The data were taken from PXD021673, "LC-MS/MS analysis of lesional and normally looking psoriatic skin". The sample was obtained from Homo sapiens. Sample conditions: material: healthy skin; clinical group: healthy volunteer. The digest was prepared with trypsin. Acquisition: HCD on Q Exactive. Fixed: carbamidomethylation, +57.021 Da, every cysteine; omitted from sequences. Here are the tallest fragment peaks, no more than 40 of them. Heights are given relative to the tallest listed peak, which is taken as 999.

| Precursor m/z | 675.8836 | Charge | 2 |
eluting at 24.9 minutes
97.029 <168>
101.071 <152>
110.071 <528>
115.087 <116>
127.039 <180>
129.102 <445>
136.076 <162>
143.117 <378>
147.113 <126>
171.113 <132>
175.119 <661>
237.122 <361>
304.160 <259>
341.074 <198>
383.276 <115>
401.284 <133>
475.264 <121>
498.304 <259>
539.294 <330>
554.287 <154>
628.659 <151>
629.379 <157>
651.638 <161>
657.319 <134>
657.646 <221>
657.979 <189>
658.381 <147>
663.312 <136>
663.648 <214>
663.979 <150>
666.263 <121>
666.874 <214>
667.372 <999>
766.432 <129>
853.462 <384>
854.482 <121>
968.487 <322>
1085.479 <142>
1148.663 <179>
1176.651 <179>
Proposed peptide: ILRDSHGVAQVR
Reliability: 99%
Next best: none close
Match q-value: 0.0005
Protein match: Small ribosomal subunit protein uS15 (RPS13, P62277)
Taxon: Homo sapiens
Observed mass: 1349.753 Da
Peptide ends: one end was not made by the enzyme
Peak assignments:
175.119 y1
629.379 y6
766.432 y7
853.462 y8
968.487 y9
383.276 b3
498.304 b4
475.264 b9(2+)
539.294 b10(2+)
1176.651 b11
554.287 y10-NH3(2+)
666.874 precursor-H2O(2+)
667.372 precursor-NH3(2+)
143.117 internal VA-CO
171.113 internal VA
101.071 immonium Q
110.071 immonium H